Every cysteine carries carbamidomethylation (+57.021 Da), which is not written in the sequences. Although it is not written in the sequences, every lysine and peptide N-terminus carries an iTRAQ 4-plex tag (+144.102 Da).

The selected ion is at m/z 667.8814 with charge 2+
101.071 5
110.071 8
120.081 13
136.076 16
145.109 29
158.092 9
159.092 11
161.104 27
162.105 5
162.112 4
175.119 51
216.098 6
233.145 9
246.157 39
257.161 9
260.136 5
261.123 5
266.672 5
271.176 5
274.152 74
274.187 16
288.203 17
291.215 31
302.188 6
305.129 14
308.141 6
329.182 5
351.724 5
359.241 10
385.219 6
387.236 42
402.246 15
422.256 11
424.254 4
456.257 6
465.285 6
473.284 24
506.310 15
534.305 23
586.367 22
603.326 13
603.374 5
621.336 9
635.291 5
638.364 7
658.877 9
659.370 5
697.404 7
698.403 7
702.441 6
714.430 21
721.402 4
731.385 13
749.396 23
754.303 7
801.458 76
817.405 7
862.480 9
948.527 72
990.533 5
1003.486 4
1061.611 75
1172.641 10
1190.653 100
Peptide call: ELFSQIAGAVR
Confidence: 0.99
Mods: only the fixed ones
Elemental formula: C57[13C]3H99N16[15N]O17
Intensity explained: 68%
Bonds covered: 10 of 10
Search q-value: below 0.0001
Protein match: Testis-specific serine/threonine-protein kinase 6 (Tssk6, Q925K9)
Protein positions: 114-124
Species: Mus musculus
Observed mass: 1333.748 Da
Order not fixed by the main ion series: none
Peaks accounted for: 175.12: y1, 274.19: y2, 402.25: y4, 473.28: y5, 586.37: y6, 714.43: y7, 801.46: y8, 948.53: y9, 1061.61: y10, 274.15: b1, 387.24: b2, 534.31: b3, 621.34: b4, 749.40: b5, 862.48: b6, 990.53: b8, 158.09: y1-NH3, 257.16: y2-NH3, 385.22: y4-NH3, 456.26: y5-NH3, 697.40: y7-NH3, 603.33: b4-H2O, 731.39: b5-H2O, 246.16: a1, 359.24: a2, 506.31: a3, 721.40: a5, 658.88: p-H2O^2, 659.37: p-NH3^2, 216.10: internal SQ, 329.18: internal SQI, 101.07: Imm-Q, 120.08: Imm-F, 145.11: whole tag

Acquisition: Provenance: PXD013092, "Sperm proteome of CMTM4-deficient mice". The specimen is from Mus musculus. The sample: material: sperm; itraq mix: Cmtm4 knockout and wild type. The digest was prepared with trypsin. Acquired on Q Exactive.